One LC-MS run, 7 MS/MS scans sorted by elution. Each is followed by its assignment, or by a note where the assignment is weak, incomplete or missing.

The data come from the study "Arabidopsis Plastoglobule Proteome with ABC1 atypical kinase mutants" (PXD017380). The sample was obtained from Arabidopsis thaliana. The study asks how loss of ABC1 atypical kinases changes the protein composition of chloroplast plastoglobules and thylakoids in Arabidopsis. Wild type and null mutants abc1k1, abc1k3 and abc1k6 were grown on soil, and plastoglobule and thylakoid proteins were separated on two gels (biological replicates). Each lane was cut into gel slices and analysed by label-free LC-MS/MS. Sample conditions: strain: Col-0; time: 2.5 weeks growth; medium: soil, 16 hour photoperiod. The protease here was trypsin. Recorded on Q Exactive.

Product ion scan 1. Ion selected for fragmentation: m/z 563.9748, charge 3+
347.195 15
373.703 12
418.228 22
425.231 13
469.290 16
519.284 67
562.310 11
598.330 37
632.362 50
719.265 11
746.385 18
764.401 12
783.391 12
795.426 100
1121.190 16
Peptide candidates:
1. EKKPDPSIYITAAEK [0.90]
Backbone bonds with an ion: 6 of 14
Measured neutral mass: 1688.903 Da
Order taken from the database: E1-D5, P6-I8, A13-K15
Explained peaks: 347.195 y3, 418.228 y4, 519.284 y5, 598.330 b5, 632.362 y6, 764.401 b7-H2O, 795.426 y7

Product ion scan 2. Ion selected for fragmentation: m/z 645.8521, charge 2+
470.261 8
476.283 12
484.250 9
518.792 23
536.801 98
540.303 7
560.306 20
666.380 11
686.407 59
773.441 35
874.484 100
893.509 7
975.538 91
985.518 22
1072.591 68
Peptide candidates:
1. FAPTTSPLSIEK [0.90]
Backbone bonds with an ion: 5 of 11
Measured neutral mass: 1289.690 Da
Order taken from the database: F1-A2, P7-K12
Explained peaks: 536.801 y10^2+, 540.303 internal-PLSIE, 686.407 y6, 773.441 y7, 874.484 y8, 975.538 y9, 1072.591 y10

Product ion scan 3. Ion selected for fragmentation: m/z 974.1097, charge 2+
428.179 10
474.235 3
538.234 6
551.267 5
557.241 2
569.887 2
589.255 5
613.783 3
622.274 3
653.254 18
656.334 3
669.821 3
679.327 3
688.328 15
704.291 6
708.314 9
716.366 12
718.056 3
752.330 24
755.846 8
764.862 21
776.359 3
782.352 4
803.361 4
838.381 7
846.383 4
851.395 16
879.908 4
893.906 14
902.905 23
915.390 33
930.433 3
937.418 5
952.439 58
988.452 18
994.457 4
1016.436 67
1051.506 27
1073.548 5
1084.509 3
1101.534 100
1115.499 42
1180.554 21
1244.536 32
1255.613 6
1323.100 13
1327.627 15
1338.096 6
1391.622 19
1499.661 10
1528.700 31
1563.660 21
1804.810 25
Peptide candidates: none found
Measured neutral mass: 1946.205 Da

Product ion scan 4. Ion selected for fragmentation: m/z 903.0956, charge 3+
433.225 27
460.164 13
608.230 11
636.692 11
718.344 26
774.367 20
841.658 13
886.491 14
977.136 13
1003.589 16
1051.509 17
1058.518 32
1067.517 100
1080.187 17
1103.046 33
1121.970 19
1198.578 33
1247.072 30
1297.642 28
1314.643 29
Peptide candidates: no reliable match
Measured neutral mass: 2706.265 Da

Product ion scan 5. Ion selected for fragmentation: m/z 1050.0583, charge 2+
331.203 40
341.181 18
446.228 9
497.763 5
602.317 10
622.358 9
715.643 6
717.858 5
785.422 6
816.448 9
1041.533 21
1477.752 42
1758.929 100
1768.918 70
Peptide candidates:
1. KPDPAIYNLAAETLGVDPSK [0.90]
Backbone bonds with an ion: 7 of 19
Measured neutral mass: 2098.102 Da
Order taken from the database: K1-D3, P4-I6, N8-E12, T13-L14, G15-V16, P18-K20
Explained peaks: 331.203 y3, 341.181 b3, 446.228 y4, 602.317 y6, 622.358 b6, 785.422 b7, 816.448 y8, 1041.533 p-NH3^2+, 1477.752 y14, 1758.929 y17, 1768.918 b17

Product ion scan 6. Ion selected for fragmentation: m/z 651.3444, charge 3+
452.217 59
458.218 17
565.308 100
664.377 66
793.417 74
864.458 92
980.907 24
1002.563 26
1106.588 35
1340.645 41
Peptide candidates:
1. LFEQAGTVEIAEVIYNR [0.90]
Backbone bonds with an ion: 6 of 16
Measured neutral mass: 1951.011 Da
Order taken from the database: L1-V8, E9-I10, Y15-R17
Explained peaks: 452.217 y3, 565.308 y4, 664.377 y5, 793.417 y6, 864.458 y7, 1106.588 y9

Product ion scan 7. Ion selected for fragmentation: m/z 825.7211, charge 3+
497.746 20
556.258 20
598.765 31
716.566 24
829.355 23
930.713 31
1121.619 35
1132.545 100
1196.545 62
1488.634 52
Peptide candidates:
1. NFGVGADGVIFAMPGVNGTDYAM(ox)R [0.60]
Measured neutral mass: 2474.141 Da
Explained peaks: 556.258 y4, 598.765 y11^2+, 829.355 y7, 1132.545 y11-CH4SO, 1196.545 y11